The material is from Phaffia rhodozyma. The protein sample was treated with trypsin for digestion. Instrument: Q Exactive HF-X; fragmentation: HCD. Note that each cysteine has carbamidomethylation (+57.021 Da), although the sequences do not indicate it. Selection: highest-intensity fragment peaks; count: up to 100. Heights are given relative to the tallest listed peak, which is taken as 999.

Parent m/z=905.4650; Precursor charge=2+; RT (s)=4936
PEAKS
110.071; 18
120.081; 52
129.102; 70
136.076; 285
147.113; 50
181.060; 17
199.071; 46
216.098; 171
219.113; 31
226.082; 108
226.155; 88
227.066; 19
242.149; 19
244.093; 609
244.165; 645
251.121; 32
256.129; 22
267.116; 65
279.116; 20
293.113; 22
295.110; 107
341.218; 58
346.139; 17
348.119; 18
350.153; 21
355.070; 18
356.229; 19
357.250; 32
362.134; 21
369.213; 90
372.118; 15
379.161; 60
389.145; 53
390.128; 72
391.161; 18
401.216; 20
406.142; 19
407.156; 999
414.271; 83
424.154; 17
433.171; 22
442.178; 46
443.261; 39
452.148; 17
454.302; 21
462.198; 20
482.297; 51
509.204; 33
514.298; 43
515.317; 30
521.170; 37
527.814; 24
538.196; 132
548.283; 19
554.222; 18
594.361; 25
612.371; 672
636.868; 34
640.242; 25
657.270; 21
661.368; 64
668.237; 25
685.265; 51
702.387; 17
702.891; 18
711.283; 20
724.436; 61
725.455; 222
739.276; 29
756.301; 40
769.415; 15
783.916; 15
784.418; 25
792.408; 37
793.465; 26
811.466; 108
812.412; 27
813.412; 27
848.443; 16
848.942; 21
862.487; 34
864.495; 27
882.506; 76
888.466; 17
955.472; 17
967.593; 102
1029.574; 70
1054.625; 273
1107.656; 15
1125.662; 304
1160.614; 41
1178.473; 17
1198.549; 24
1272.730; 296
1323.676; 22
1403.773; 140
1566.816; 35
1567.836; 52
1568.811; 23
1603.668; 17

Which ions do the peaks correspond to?
m/z 120.081: Imm-F
m/z 129.102: y1-H2O
m/z 136.076: Imm-Y
m/z 147.113: y1
m/z 216.098: a2
m/z 219.113: FA internal
m/z 226.082: b2-H2O
m/z 226.155: y2-H2O
m/z 227.066: b2-NH3
m/z 244.093: b2
m/z 244.165: y2
m/z 251.121: MF-CO internal
m/z 256.129: PTG internal
m/z 267.116: YM-CO internal
m/z 279.116: MF internal
m/z 293.113: EY internal
m/z 295.110: YM internal
m/z 350.153: MFA internal
m/z 356.229: K(gg)L internal
m/z 357.250: y3
m/z 369.213: LPTG internal
m/z 379.161: a3
m/z 389.145: b3-H2O
m/z 390.128: b3-NH3
m/z 401.216: ASK(gg) internal
m/z 406.142: EYM-H2O internal
m/z 407.156: b3
m/z 414.271: y4
m/z 424.154: EYM internal
m/z 442.178: YMF internal
m/z 443.261: SK(gg)L internal
m/z 514.298: ASK(gg)L internal
m/z 515.317: y5
m/z 521.170: b4-NH3
m/z 527.814: y9^2
m/z 538.196: b4
m/z 548.283: FASK(gg) internal
m/z 594.361: y6-H2O
m/z 612.371: y6
m/z 636.868: y11^2
m/z 657.270: a5
m/z 668.237: b5-NH3
m/z 685.265: b5
m/z 702.387: y12^2
m/z 702.891: y12^2 M+1
m/z 725.455: y7
m/z 739.276: b6-NH3
m/z 756.301: b6
m/z 783.916: y13^2
m/z 784.418: y13^2 M+1
m/z 848.443: y14^2
m/z 848.942: y14^2 M+1
m/z 967.593: y8
m/z 1054.625: y9
m/z 1107.656: y10-H2O
m/z 1125.662: y10
m/z 1198.549: b9
m/z 1272.730: y11
m/z 1403.773: y12

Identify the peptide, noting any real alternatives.
1) NEYMFASK(gg)LPTGLPK, secure, 99%

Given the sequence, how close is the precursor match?
Taking 905.4638 as the calculated m/z, the error equals +1.3 ppm.